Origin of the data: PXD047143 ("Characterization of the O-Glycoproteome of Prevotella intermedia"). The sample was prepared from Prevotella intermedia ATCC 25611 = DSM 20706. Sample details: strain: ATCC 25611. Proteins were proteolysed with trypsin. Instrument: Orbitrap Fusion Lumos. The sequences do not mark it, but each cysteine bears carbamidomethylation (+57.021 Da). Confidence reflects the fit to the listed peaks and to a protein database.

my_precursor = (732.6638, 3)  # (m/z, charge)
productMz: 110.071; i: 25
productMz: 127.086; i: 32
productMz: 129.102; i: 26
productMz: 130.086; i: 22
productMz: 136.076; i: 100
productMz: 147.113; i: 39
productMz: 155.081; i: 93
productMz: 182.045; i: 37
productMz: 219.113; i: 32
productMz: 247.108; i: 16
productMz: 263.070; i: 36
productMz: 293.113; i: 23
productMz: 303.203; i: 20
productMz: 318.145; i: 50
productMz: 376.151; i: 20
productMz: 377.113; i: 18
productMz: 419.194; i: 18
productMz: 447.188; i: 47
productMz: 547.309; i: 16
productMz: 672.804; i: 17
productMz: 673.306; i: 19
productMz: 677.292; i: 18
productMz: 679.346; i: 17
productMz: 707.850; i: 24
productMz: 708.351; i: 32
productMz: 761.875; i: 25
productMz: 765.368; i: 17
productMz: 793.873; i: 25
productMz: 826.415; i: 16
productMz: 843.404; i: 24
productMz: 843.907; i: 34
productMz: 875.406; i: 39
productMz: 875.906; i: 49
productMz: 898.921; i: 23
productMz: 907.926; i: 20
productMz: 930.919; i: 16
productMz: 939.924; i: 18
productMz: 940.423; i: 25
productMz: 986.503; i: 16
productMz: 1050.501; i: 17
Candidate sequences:
1. DM[Oxidation]NYQEINGM[Oxidation]GHNLGETLK (prob. 60%)
Neutral mass: 2194.970 Da
What each peak is: 147.113 y1 | 547.309 y5 | 263.070 b2 | 377.113 b3 | 129.102 y1-H2O | 130.086 y1-NH3 | 110.071 imm H | 136.076 imm Y